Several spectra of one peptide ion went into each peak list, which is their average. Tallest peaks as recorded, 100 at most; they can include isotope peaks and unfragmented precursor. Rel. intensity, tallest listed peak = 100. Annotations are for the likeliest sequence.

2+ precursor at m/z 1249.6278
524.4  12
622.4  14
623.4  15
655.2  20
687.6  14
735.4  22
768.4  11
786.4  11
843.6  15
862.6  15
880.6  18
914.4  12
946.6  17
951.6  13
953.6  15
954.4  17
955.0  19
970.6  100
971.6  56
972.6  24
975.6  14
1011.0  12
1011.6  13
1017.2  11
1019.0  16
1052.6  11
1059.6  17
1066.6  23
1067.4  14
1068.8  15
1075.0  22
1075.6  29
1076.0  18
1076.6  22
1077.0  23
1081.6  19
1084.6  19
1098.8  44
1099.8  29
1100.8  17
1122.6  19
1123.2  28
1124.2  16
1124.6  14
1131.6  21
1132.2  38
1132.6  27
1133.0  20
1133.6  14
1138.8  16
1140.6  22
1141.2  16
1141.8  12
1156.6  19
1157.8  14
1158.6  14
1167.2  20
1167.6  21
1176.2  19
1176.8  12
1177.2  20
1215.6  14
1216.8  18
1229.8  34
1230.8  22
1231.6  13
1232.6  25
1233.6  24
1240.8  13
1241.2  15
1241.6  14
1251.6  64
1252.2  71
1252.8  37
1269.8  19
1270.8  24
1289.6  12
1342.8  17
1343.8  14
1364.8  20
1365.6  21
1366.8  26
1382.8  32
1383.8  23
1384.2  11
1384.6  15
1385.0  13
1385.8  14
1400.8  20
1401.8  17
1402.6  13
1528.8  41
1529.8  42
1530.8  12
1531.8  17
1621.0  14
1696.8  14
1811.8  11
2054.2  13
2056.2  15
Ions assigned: y7 = 687.6; y10-NH3 = 953.6; y10 = 970.6; y10 13C = 971.6; b9-H2O = 975.6; y11 = 1098.8; y11 13C = 1099.8; b10-H2O = 1138.8; b10 = 1156.6; y12 = 1229.8; y12 13C = 1230.8; prec-H2O++ = 1240.8; b11 = 1269.8; y13 = 1342.8; y13 13C = 1343.8; b12-H2O = 1382.8; b12 = 1400.8; b12 13C = 1401.8; b13 = 1528.8; b13 13C = 1529.8; b15 = 1696.8; b19 = 2054.2; y19 = 2056.2
Interpretation: SLIETATYNYIMKPADNGALIAE
ID confidence: fairly high
Mods: none | Chemical formula: C111H176N26O37S | Monoisotopic mass: 2497.2410 Da | Share of listed intensity explained: 30% | Cleavages seen: 8 of 22 | Order not fixed by the main ion series: S1-E4, T5-Y10, P14-A15, N17-A19, L20-E23

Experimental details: Species sampled: Danio rerio. Ion dissociation was performed by CID. The fragment scans are low resolution (about ±0.5 m/z).